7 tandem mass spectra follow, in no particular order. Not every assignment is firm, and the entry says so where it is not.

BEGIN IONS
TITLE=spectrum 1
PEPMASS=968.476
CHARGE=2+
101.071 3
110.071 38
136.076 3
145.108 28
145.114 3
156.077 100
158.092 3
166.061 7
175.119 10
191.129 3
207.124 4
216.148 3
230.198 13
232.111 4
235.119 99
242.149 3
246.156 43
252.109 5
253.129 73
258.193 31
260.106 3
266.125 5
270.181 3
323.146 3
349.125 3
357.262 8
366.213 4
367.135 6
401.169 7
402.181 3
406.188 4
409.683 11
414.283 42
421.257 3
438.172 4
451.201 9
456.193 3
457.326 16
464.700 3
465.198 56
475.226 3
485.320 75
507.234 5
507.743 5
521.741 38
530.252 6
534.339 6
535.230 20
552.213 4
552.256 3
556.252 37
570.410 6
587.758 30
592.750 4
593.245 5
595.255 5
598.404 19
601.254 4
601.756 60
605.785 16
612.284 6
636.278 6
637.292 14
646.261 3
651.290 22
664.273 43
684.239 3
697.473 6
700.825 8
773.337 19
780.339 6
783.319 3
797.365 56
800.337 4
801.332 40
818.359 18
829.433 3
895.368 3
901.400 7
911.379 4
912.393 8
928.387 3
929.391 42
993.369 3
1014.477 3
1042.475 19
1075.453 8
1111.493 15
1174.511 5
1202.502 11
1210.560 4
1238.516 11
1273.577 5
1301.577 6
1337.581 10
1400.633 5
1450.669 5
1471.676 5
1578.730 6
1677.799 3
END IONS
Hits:
- [+144.1021]-TC[+57.0215]EEHQLC[+57.0215]VVAVLPH (99%)
Mods: an iTRAQ 4-plex tag on the N-terminus, carbamidomethylation on C2 and carbamidomethylation on C8 | Theoretical neutral mass: 1934.9464 Da | Species: Mus musculus | Termini: one end was not made by the enzyme
Peak labels:
  156.077 y1
  235.119 y2-H2O
  253.129 y2
  601.756 b8++
  246.156 b1
  664.273 b4
  929.391 b6
  801.332 b5
  521.741 b7++
  110.071 Imm-H
  145.108 whole tag
  651.290 b9++
  535.230 b3
  1042.475 b7
  773.337 a5
  1202.502 b8
  700.825 b10++
  901.400 a6
  636.278 a4
  1301.577 b9
  1400.633 b10
  507.234 a3
  1174.511 a8
  1273.577 a9
  1471.676 b11
  266.125 int(HQ)
  593.245 b8-NH3++
  592.750 b8-H2O++
  911.379 b6-H2O
  366.213 y3
  406.188 b2
  232.111 int(C[+57.0215]V-CO)
  1014.477 a7
  242.149 int(QL)
  783.319 b5-H2O
  402.181 int(QLC[+57.0215])
  260.106 int(C[+57.0215]V)
  646.261 b4-H2O
  101.071 Imm-Q
  270.181 int(VVA)

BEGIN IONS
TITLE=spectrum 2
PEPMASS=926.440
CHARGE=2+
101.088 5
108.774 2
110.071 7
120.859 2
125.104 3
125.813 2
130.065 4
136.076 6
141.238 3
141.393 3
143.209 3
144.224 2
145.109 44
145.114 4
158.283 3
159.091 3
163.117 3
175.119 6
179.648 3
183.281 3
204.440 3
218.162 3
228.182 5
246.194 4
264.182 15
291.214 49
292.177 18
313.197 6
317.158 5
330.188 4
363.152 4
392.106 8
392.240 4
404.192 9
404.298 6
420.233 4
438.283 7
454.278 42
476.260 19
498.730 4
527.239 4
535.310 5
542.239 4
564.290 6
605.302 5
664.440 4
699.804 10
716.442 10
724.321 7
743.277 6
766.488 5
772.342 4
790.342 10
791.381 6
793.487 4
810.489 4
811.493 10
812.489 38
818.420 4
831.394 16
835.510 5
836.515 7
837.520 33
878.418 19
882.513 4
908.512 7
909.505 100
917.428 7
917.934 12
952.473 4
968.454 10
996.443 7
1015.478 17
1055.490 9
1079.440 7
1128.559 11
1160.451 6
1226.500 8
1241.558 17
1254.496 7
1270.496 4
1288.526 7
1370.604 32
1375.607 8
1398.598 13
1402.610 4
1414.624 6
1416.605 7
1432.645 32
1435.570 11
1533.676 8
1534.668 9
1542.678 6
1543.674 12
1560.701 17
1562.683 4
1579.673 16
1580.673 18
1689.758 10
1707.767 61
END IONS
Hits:
- [+144.1021]-FQGSC[+57.0215]LHSWEYK[+144.1021], carrying a sodium ion in place of a proton (+21.982 Da) at an undetermined site (90%)
Species: Mus musculus
Peak labels:
  291.214 y1
  145.109 whole tag
  454.278 y2
  1432.645 y10
  1370.604 a10
  878.418 y5
  292.177 b1
  1560.701 y11
  1015.478 y6
  264.182 a1
  1398.598 b10
  917.934 parent-NH3++
  1128.559 y7
  699.804 b10++
  1375.607 y9
  110.071 Imm-H
  724.321 b5
  917.428 parent-H2O++
  791.381 y4
  1542.678 y11-H2O
  564.290 b4
  136.076 Imm-Y
  1414.624 y10-H2O
  605.302 y3
  420.233 b2
  392.240 a2
  159.091 Imm-W

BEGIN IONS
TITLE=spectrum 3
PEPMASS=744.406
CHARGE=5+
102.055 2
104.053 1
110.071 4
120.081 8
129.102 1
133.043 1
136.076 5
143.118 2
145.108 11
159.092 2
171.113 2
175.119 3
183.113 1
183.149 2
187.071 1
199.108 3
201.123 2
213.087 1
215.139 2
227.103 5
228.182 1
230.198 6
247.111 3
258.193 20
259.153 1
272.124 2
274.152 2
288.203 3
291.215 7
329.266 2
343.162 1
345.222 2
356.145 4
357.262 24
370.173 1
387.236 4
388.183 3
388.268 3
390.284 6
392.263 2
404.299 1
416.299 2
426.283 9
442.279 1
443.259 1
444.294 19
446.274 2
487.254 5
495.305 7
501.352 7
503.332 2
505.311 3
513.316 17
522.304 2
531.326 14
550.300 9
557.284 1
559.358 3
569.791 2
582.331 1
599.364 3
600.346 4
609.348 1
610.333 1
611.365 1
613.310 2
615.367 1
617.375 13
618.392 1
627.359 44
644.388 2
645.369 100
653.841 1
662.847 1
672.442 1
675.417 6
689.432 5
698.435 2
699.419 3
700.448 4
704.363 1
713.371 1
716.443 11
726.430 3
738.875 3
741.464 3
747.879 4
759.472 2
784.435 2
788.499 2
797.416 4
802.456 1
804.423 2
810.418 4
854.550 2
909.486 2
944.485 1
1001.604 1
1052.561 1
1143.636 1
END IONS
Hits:
- [+144.1021]-EIYPYVIQELRPTLN[+0.9840]ELGISTPEELGLDK[+144.1021]V (70%)
- [+144.1021]-EIYPYVIQ[+0.9840]ELRPTLNELGISTPEELGLDK[+144.1021]V (20%)
Species: Mus musculus
Peak labels for the leading candidate:
  145.108 whole tag
  550.300 b3
  675.417 y5
  390.284 y2
  136.076 Imm-Y
  387.236 b2
  810.418 b5
  505.311 y3
  274.152 b1
  909.486 b6
  522.304 a3
  788.499 y6
  102.055 Imm-E
  618.392 y4
  1143.636 y9
  1052.561 b16++

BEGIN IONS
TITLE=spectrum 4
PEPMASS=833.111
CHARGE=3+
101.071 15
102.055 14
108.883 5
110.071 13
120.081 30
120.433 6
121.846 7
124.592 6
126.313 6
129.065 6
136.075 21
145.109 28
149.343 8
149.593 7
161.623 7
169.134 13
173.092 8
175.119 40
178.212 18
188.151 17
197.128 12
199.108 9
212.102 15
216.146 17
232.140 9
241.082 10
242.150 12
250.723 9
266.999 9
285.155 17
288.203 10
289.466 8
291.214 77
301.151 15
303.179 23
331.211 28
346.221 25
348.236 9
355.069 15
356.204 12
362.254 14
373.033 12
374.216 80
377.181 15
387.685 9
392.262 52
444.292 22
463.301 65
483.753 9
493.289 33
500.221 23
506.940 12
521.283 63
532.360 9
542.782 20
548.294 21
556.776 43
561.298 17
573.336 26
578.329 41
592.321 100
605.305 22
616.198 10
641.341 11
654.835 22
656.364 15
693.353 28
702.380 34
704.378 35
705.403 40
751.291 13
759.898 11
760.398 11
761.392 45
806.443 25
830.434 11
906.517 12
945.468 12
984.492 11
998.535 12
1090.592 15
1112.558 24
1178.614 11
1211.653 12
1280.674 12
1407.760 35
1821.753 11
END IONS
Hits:
- [+144.1021]-ASAFALQEQPVVNAVIDDATK[+144.1021] with a sodium ion in place of a proton (+21.982 Da); the site is not settled (90%)
Species: Mus musculus
Peak labels:
  592.321 b5
  374.216 b3
  291.214 y1
  463.301 y3
  521.283 b4
  392.262 y2
  578.329 y4
  705.403 b6
  1407.760 b12
  493.289 a4
  120.081 Imm-F
  145.109 whole tag
  693.353 y5
  806.443 y6
  346.221 a3
  1112.558 b9
  303.179 b2
  216.146 b1
  561.298 y4-NH3
  188.151 a1
  285.155 int(VNA)
  1090.592 y9
  377.181 int(SAFA)
  101.071 Imm-Q
  169.134 int(PV-CO)
  197.128 int(PV)
  242.150 int(LQ)
  356.204 b3-H2O
  984.492 b8
  173.092 int(AT)

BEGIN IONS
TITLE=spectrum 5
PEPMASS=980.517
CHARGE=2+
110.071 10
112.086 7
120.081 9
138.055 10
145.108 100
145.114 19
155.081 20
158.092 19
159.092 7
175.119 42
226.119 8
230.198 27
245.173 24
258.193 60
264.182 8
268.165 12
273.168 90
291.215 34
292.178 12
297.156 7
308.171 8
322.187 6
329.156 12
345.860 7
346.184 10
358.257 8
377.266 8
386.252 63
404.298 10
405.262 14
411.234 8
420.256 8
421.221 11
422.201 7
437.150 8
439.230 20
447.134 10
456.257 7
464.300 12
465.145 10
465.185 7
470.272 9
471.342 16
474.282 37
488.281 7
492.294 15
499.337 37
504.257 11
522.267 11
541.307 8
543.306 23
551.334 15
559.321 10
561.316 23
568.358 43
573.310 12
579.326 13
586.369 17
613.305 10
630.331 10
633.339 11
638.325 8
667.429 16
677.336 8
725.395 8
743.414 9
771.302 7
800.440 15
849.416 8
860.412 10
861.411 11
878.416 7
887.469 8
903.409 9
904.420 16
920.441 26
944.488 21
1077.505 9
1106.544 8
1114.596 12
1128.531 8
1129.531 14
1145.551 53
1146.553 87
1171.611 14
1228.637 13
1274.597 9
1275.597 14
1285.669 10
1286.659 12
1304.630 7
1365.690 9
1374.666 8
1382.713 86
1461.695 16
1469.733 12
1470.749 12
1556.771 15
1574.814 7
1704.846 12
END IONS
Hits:
- [+144.1021]-QLLSVEPGAPGLGNC[+57.0215]FR isolated at M+1 (99%)
Mods: an iTRAQ 4-plex tag on the N-terminus and carbamidomethylation on C15 | Theoretical neutral mass: 1958.0166 Da | Species: Mus musculus
Peak labels:
  145.108 whole tag
  273.168 b1
  1146.553 y11 isotope
  386.252 b2
  1145.551 y11
  568.358 b4-H2O
  175.119 y1
  499.337 b3
  920.441 y8
  245.173 a1
  439.230 int(PGLGN)
  158.092 y1-NH3
  586.369 b4
  667.429 b5-H2O
  904.420 y8-NH3 isotope
  471.342 a3
  1275.597 y12 isotope
  1129.531 y11-NH3 isotope
  268.165 int(PGL)
  120.081 Imm-F
  903.409 y8-NH3
  1274.597 y12
  358.257 a2
  1128.531 y11-NH3
  226.119 int(PGA)
  112.086 Imm-R-NH3
  322.187 y2

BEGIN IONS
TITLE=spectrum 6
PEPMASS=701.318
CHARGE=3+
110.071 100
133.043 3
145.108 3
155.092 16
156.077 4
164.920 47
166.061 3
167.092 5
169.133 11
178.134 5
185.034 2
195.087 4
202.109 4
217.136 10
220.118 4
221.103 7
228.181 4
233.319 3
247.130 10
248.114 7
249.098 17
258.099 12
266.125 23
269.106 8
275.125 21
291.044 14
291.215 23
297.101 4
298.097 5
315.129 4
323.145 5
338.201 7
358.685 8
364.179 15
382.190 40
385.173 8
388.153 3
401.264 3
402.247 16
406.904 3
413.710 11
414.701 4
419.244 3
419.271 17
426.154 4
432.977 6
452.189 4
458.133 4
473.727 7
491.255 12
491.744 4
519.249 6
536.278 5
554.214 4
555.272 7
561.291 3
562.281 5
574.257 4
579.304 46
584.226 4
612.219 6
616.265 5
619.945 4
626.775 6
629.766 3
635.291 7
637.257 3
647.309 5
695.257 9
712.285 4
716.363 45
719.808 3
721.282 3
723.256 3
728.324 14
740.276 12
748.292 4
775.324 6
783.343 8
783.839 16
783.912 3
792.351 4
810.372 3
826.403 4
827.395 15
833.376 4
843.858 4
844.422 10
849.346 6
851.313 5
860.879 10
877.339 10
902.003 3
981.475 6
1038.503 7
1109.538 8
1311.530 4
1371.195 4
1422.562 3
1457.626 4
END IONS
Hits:
- LMHHQGEC[+57.0215]AGHQHC[+57.0215]QK[+144.1021] (99%)
Mods: carbamidomethylation on C8, carbamidomethylation on C14 and an iTRAQ 4-plex tag on K16 | Theoretical neutral mass: 2100.9275 Da | Species: Mus musculus
Peak labels:
  110.071 Imm-H
  579.304 y3
  716.363 y4
  382.190 b3
  291.215 y1
  266.125 int(HQ)
  275.125 int(HH)
  419.271 y2
  783.839 y12-NH3++
  402.247 y2-NH3
  364.179 b3-H2O
  827.395 y5-NH3
  728.324 y11++
  491.255 a4
  844.422 y5
  860.879 y13++
  217.136 a2
  247.130 int(HH-CO)
  358.685 y4++
  783.343 y12-H2O++
  269.106 int(MH)
  1109.538 y8
  1038.503 y7
  635.291 y9++
  555.272 y8++
  519.249 b4
  626.775 y9-NH3++
  981.475 y6
  298.097 int(HC[+57.0215])
  323.145 int(HQG)
  562.281 y3-NH3
  167.092 int(GH-CO)
  647.309 b5
  452.189 int(HQGE)
  574.257 y13+++
  792.351 y12++
  619.945 y14+++
  195.087 int(GH)
  315.129 int(QGE)
  554.214 int(QHC[+57.0215]Q)
  833.376 b7
  426.154 int(QHC[+57.0215])
  561.291 y3-H2O
  133.043 Imm-C(cam)
  401.264 y2-H2O
  719.808 y11-NH3++
  629.766 b11++
  145.108 whole tag

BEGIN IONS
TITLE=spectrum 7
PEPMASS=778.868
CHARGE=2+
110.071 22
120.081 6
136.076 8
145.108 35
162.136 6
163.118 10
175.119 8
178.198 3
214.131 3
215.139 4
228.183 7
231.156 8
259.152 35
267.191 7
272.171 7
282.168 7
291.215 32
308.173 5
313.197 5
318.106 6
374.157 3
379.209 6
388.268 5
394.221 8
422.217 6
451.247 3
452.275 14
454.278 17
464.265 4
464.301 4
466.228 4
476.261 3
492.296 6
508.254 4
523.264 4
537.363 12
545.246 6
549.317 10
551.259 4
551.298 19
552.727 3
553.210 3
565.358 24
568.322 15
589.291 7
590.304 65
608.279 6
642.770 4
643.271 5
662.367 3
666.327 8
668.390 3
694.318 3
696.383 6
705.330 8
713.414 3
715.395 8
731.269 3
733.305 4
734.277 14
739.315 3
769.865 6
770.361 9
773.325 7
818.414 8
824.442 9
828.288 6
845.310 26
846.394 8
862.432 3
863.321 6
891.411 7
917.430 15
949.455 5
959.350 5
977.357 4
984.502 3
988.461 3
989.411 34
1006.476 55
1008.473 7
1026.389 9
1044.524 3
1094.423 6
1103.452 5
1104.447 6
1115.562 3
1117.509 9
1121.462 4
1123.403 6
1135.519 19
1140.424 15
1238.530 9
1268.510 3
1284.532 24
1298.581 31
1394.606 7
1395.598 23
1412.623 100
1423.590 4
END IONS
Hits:
- [+144.1021]-NYEGMIDNYK[+144.1021], carrying a sodium ion in place of a proton (+21.982 Da) at an undetermined site (90%)
Species: Mus musculus
Peak labels:
  1006.476 y7
  259.152 b1
  145.108 whole tag
  989.411 b7
  291.215 y1
  1298.581 y9
  551.298 y3-NH3
  1135.519 y8
  454.278 y2
  568.322 y3
  770.361 parent-NH3++
  1117.509 y8-H2O
  231.156 a1
  818.414 y5
  136.076 Imm-Y
  705.330 y4
  394.221 a2
  608.279 b4
  1104.447 b8 isotope
  422.217 b2
  769.865 parent-H2O++
  1103.452 b8
  949.455 y6
  551.259 b3
  523.264 a3
  466.228 y6-H2O++
  739.315 b5
  988.461 y7-H2O

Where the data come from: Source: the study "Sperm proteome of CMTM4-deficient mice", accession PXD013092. This sample is of Mus musculus origin. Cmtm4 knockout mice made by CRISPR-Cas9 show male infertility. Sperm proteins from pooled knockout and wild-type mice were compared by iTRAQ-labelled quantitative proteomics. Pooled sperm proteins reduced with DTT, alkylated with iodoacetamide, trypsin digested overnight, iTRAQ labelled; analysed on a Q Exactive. Enzymatic digestion was performed using trypsin. Data acquired on Q Exactive.